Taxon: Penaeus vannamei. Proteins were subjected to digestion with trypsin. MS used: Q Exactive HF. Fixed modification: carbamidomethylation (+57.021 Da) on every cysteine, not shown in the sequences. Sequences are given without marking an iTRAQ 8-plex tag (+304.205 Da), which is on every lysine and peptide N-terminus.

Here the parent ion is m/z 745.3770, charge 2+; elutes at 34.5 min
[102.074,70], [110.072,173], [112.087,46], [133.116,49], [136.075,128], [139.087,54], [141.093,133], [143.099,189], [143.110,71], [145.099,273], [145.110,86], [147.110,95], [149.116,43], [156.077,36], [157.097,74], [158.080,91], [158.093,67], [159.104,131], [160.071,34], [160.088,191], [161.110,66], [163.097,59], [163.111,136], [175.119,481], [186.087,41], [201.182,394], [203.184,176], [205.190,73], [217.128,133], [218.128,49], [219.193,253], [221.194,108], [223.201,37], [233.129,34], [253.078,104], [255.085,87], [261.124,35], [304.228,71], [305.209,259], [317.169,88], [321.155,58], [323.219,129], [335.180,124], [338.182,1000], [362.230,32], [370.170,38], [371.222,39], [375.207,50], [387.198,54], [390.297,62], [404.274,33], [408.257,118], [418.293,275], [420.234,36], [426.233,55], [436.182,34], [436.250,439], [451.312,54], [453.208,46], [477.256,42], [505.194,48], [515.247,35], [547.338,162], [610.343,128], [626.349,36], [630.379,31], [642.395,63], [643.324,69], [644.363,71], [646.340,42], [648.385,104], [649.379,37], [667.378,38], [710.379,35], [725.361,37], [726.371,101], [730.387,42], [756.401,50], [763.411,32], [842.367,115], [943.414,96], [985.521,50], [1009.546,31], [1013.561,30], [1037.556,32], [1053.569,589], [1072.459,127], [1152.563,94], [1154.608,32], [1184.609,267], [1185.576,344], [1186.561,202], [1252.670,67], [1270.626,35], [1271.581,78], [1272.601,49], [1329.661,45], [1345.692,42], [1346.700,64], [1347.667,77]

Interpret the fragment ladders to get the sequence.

At charge 2+, a precursor m/z of 745.3770 gives a neutral mass of 1488.739 Da.

y series, read from the C-terminus, starting from water plus a proton (19.018):
y1 175.119: +156.101 = R
y2 338.182: +163.063 = Y
y3 453.208: +115.026 = possibly D
y? 842.367: +389.159 = an unassigned stretch
y? 943.414: +101.047 = T
y? 1072.459: +129.045 = E
Going from the last y ion to the whole peptide (MH+): 417.29 = L/I with the terminal +304.21

b series, N-terminal residue first, counted from a proton (1.007):
b1 418.293: +417.286 = L/I with the terminal +304.21
b2 547.338: +129.045 = E
b3 648.385: +101.047 = T
b? 1152.563: +504.178 = an unassigned stretch
Delta (MH+ - H2O - last b): 319.17 = perhaps R + Y (order unknown)

Combined: LET{389.159}{115.026}YR. These steps give only the mass of each gap. Read L as L or I.

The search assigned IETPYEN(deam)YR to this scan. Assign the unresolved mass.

Gap 389.159 -> PYE (389.159)
Gap 115.026 -> N(deam) (115.027)
Whole peptide: calculated 1488.740 Da, measured 1488.739.

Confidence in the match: very strong
Identified fragments:
175.12	y_1
338.18	y_2
453.21	y_3
842.37	y_6
943.41	y_7
1072.46	y_8
418.29	b_1
547.34	b_2
648.39	b_3
1152.56	b_7
158.09	y_1-NH3
321.16	y_2-NH3
436.18	y_3-NH3
630.38	b_3-H2O
390.30	a_1
505.19	int PYEN(deam)
112.09	imm R-NH3
136.08	imm Y